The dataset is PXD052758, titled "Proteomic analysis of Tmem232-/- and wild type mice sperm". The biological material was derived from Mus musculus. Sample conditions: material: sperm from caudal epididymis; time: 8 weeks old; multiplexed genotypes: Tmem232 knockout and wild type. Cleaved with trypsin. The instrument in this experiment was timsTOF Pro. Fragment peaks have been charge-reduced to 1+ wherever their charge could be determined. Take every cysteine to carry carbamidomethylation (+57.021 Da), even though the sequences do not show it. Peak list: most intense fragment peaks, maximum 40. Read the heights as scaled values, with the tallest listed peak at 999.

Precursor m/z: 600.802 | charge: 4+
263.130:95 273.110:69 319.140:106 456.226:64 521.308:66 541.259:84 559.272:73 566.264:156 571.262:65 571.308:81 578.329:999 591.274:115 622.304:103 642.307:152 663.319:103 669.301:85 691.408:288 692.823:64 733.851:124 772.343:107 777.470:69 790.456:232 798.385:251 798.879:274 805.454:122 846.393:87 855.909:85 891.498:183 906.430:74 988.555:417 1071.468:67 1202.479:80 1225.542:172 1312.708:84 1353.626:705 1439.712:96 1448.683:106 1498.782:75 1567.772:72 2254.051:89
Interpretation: KVN(+0.98)ESTQNWHQLENIGNFIK, good
PTMs: deamidation on N3
Explained intensity: 62%
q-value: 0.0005
Source protein: Calponin-1 (Cnn1, Q08091)
Protein's organism: Mus musculus
Order taken from the database: K1-S5, T6-N8, N17-I19
Peak annotations: 319.140 internal GNF, 521.308 y4, 541.259 b5-18, 559.272 b5, 578.329 y5, 642.307 b6-18, 691.408 y6, 733.851 b12(2+), 798.385 b13(2+), 798.879 b13(2+) isotope, 805.454 y7, 846.393 b14-18(2+), 1071.468 b9-17, 1225.542 b10, 1312.708 y11, 1353.626 b11, 1448.683 b12-18, 1498.782 y12, 2254.051 b19